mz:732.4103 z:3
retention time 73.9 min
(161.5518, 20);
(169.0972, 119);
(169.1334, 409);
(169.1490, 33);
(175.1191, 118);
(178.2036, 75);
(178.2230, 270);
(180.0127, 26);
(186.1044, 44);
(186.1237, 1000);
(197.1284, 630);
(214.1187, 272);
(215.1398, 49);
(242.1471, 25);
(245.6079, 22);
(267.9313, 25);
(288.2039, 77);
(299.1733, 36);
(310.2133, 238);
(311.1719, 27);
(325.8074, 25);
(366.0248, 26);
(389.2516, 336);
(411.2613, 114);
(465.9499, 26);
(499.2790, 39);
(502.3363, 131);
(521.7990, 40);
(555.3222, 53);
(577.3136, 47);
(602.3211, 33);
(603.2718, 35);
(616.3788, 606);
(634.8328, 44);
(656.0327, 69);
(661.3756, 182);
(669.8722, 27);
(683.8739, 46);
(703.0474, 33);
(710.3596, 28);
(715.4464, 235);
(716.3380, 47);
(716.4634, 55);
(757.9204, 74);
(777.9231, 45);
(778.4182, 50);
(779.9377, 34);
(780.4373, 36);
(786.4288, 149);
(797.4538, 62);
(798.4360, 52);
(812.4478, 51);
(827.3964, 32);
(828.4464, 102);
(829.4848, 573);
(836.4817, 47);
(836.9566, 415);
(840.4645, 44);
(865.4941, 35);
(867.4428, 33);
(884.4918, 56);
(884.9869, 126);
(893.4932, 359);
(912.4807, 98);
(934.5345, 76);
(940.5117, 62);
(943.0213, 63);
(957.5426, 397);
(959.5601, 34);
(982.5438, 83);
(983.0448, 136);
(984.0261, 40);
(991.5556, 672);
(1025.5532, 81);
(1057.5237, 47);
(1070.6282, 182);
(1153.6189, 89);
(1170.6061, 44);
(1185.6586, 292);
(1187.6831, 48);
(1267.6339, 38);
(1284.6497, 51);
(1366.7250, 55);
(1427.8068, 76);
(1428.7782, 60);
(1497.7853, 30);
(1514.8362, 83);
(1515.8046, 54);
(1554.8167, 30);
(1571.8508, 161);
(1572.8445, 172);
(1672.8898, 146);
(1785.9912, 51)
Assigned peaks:
a2: 186.1237
y17²⁺: 991.5556
internal-VP: 197.1284
y5: 616.3788
y7: 829.4848
y14²⁺: 836.9566
internal-VP-CO: 169.1334
y8: 957.5426
y15²⁺: 893.4932
y3: 389.2516
y10: 1185.6586
b2: 214.1187
internal-PVI: 310.2133
y6: 715.4464
y17³⁺: 661.3756
y9: 1070.6282
y13 isotope: 1572.8445
y13: 1571.8508
y13²⁺: 786.4288
y14: 1672.8898
y17-NH3²⁺: 983.0448
y4: 502.3363
y15-NH3²⁺: 884.9869
y1: 175.1191
internal-PVIT: 411.2613
y14-NH3²⁺: 828.4464
y12: 1514.8362
y17-H2O²⁺: 982.5438
y2: 288.2039
y11: 1427.8068
y12²⁺: 757.9204
y16²⁺: 943.0213
y8-NH3: 940.5117
y15-H2O²⁺: 884.4918
b12: 1366.7250
y15: 1785.9912
y13-NH3²⁺ isotope: 778.4182
internal-IT: 215.1398
b12²⁺: 683.8739
y13-NH3²⁺: 777.9231
y13-NH3: 1554.8167
y12-NH3: 1497.7853
b3: 311.1719
Proposed sequence: NVPVITGSK(gg)DLQNVNITLR
Probability: 99%
PTMs: a diglycine remnant of ubiquitin on K9
Precursor mass error: +1.0 ppm
Bond coverage: 17 of 18
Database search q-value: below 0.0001
From protein: Prohibitin 1 (PHB1, P35232)
Protein positions: 75-93
Measured neutral mass: 2194.209 Da
Residues whose order the peaks leave open: N1-V2

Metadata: Organism: Homo sapiens. Proteins were subjected to digestion with trypsin. Mass spectrometer Orbitrap Fusion Lumos, fragmentation HCD.